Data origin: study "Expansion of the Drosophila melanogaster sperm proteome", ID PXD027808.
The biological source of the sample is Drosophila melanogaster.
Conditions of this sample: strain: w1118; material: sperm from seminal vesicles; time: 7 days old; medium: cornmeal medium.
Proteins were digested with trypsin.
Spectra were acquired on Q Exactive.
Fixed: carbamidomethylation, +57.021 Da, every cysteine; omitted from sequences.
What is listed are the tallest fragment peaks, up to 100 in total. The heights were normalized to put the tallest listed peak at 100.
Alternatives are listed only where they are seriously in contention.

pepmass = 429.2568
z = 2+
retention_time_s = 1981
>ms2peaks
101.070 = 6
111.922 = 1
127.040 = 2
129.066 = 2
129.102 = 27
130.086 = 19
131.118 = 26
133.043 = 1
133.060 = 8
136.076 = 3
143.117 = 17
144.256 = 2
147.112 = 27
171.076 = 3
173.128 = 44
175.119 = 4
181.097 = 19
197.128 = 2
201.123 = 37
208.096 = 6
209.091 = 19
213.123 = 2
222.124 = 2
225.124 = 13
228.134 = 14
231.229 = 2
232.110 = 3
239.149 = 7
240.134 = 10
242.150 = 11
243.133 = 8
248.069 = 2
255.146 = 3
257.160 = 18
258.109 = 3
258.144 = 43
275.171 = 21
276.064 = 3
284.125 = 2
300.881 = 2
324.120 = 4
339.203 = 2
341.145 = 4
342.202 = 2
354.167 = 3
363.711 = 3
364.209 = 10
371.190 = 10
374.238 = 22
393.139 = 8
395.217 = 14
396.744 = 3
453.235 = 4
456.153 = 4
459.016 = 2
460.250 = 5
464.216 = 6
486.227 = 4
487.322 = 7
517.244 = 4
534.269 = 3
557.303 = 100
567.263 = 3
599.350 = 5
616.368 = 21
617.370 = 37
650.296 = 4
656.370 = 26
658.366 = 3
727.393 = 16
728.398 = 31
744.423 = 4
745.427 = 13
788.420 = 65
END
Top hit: LQEIVQK (confidence 99%)
Mods: none
Chemical formula: C38H68N10O12
Calculated monoisotopic mass: 856.5018 Da
Matched intensity: 31%
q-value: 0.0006
Organism: Drosophila melanogaster
Neutral mass: 856.499 Da
Interpreted peaks: 101.07 [immonium Q]; 129.10 [y1-H2O]; 130.09 [y1-NH3]; 147.11 [y1]; 225.12 [b2-NH3]; 242.15 [b2]; 257.16 [y2-H2O]; 258.14 [y2-NH3]; 275.17 [y2]; 342.20 [EIV internal]; 354.17 [b3-NH3]; 363.71 [y6-H2O++]; 371.19 [b3]; 374.24 [y3]; 487.32 [y4]; 616.37 [y5]; 727.39 [y6-NH3]; 744.42 [y6]